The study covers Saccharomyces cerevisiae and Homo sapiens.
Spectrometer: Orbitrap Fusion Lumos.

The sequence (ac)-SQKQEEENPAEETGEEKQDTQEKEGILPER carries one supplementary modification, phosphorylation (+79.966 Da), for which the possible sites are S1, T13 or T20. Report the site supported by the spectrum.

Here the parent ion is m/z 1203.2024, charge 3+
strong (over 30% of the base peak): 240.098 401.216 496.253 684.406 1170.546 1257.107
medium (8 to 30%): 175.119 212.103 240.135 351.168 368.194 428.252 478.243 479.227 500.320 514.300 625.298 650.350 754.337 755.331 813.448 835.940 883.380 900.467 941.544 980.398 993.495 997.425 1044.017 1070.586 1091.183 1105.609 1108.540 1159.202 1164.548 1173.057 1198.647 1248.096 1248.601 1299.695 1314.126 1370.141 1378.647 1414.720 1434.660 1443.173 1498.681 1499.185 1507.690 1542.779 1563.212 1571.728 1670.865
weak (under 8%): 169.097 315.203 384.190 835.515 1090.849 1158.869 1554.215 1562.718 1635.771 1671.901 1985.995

The site of modification is S1; the peptide is (ac)-S(ph)QKQEEENPAEETGEEKQDTQEKEGILPER. ion(s): y22++ at 1257.107, y25++ at 1443.173 and y26++ at 1507.690 | fits: S1 | does not fit: T13. Ion(s) y22++ at 1257.107, y11+ at 1299.695 and y26++ at 1507.690: match for S1, no match for T20.

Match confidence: almost certain
Explained peaks:
mz,ion
169.097,internal PA
175.119,y1+
212.103,internal NP
240.098,b2-H3PO4+
368.194,b3-H3PO4+
384.190,y3-NH3+
401.216,y3+
428.252,internal KEGI
496.253,b4-H3PO4+
514.300,y4+
625.298,b5-H3PO4+
650.350,y11++
684.406,y6+
754.337,b6-H3PO4+
755.331,b6-H3PO4+ isotope
813.448,y7+
835.940,y14++
883.380,b7-H3PO4+
900.467,y15++
941.544,y8+
993.495,y17++
997.425,b8-H3PO4+
1044.017,y18++
1070.586,y9+
1090.849,y28+++
1091.183,y28+++ isotope
1108.540,y19++
1164.548,y20-NH3++
1170.546,prec-H3PO4+++
1173.057,y20++
1198.647,y10+
1248.096,y22-H2O++
1248.601,y22-NH3++
1257.107,y22++
1299.695,y11+
1314.126,y23++
1370.141,y24-NH3++
1378.647,y24++
1414.720,y12+
1434.660,y25-NH3++
1443.173,y25++
1498.681,b26-H3PO4++
1499.185,y26-NH3++
1507.690,y26++
1542.779,y13+
1562.718,y27-H2O++
1563.212,y27-NH3++
1571.728,y27++
1635.771,y28++
1670.865,y14+
1985.995,y17+